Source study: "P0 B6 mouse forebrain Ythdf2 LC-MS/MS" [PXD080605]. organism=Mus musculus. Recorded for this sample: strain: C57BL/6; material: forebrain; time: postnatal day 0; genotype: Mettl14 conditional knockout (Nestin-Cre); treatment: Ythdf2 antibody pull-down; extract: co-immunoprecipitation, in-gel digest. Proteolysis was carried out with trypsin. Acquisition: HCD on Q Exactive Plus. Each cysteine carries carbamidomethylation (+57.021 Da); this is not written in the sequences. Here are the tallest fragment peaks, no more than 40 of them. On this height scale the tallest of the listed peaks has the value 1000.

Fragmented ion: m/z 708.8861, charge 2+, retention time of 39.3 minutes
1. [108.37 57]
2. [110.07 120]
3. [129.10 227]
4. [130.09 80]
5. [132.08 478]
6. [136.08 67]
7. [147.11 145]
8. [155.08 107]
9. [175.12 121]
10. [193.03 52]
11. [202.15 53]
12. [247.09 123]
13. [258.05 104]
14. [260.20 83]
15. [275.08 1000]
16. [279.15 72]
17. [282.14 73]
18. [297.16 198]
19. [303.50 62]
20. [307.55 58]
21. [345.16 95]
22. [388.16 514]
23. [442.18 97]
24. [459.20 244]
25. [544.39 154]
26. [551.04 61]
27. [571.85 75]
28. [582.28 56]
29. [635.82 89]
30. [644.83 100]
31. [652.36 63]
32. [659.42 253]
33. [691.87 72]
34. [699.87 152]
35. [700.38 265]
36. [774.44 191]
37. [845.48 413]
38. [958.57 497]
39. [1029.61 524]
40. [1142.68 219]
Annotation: b(2) = 275.08, y(9) = 1029.61, b(3) = 388.16, y(8) = 958.57, y(7) = 845.48, y(5) = 659.42, b(4) = 459.20, y(1)-H2O = 129.10, y(10) = 1142.68, y(6) = 774.44, y(4) = 544.39, parent-H2O 2+ = 699.87, y(1) = 147.11, a(2) = 247.09, b(2)-NH3 = 258.05, b(4)-NH3 = 442.18, CLA internal = 345.16, b(11) 2+ = 635.82, y(2) = 260.20, y(1)-NH3 = 130.09, y(10) 2+ = 571.85
ID: NCLALADDRKLK
Posterior probability: 99%
Could also be: nothing close
Modifications: only the fixed ones
Calculated mass: 1415.7555 Da
Precursor error: +1.5 ppm
Cleavages seen: 9 of 11
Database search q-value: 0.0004
Protein: Core histone macro-H2A.1 (Macroh2a1, Q9QZQ8)
Position in protein: 293-304
Neutral mass: 1415.758 Da
Order taken from the database: N1-C2, R9-K10